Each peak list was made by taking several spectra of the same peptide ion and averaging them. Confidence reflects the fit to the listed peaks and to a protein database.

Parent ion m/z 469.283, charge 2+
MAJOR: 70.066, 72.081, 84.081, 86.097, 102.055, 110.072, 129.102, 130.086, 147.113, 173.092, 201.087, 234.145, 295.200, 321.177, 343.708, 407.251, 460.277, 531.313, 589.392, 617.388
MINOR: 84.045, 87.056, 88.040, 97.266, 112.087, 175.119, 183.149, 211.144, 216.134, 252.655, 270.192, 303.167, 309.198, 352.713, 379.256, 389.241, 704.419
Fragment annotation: 147.113: y1 +K | 234.145: y2 +S | 321.177: y3 +S | 531.313: y5 +PL | 270.192: b2 +RL | 407.251: b3 +H | 252.655: b4^2 +P | 617.388: b5 +L | 309.198: b5^2 | 704.419: b6 +S | 352.713: b6^2 | 129.102: y1-18 | 130.086: y1-17 | 216.134: y2-18 | 303.167: y3-18 | 389.241: b3-18 | 343.708: b6-18^2 | 379.256: a3 | 589.392: a5 | 460.277: prec-18^2 | 183.149: internal PL-28 | 211.144: internal PL | 70.066: P immonium | 84.081: K-17 immonium | 86.097: L/I immonium | 110.072: H immonium | 112.087: R-17 immonium
Call: RLHPLSSK [99%]
Mods: none
Intensity explained: 76%
Bond coverage: 6 of 7
Protein match: RNase adapter protein RapZ (rapZ, P0A894)
Order not fixed by the main ion series: R1-L2

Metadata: The biological material was derived from Escherichia coli. Dissociation method: HCD.